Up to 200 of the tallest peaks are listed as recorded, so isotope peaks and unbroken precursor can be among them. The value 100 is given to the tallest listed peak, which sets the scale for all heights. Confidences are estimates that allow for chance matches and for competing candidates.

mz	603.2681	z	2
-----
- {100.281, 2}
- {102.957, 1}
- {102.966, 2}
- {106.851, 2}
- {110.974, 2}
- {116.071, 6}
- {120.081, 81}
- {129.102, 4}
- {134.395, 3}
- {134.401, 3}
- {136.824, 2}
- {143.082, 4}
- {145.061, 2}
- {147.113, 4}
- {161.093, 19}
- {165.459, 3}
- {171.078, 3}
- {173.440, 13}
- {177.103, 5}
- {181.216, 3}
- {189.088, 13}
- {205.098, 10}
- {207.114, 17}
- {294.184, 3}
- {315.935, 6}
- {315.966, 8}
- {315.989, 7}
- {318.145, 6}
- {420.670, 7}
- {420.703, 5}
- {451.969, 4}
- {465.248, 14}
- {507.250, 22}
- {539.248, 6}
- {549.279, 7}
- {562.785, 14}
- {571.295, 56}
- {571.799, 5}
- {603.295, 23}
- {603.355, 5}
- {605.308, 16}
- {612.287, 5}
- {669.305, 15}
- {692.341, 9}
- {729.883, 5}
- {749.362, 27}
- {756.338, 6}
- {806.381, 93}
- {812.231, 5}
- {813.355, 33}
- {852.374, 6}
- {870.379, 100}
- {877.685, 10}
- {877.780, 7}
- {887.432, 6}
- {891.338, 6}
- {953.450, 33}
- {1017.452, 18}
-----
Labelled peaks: y1 +K = 147.11, y2 +F = 294.18, y4 +GN = 465.25, y5 +M(ox) = 612.29, y6 +G = 669.31, y7 +S = 756.34, y8 +G = 813.36, y9 +G = 870.38, y10 +F = 1017.45, b2 +TS = 189.09, y1-H2O = 129.10, y6-CH4SO = 605.31, y7-CH4SO = 692.34, y8-CH4SO = 749.36, y9-CH4SO = 806.38, y9-H2O = 852.37, y10-CH4SO = 953.45, b2-H2O = 171.08, b3-H2O = 318.15, a2 = 161.09, GS internal = 145.06, FG-CO internal = 177.10, FG internal = 205.10, imm F = 120.08
Candidate sequences:
  TSFGGSGM(ox)GNFK - confident
Modified residues: oxidation on M8 | Molecular formula: C51H76N14O18S | Error: +2.8 ppm | Matched intensity: 66% | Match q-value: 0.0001 | From protein: DnaJ homolog subfamily B member 6 (DNAJB6, O75190) | Residues: 178-189 | Organism: Homo sapiens | Precursor neutral mass: 1204.522 Da | Residues whose order the peaks leave open: T1-S2, G9-N10

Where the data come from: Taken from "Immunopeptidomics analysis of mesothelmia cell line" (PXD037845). Sample origin: Homo sapiens. Data were acquired on peptides that had not been treated with a protease. Tandem mass spectra were obtained on Orbitrap Fusion.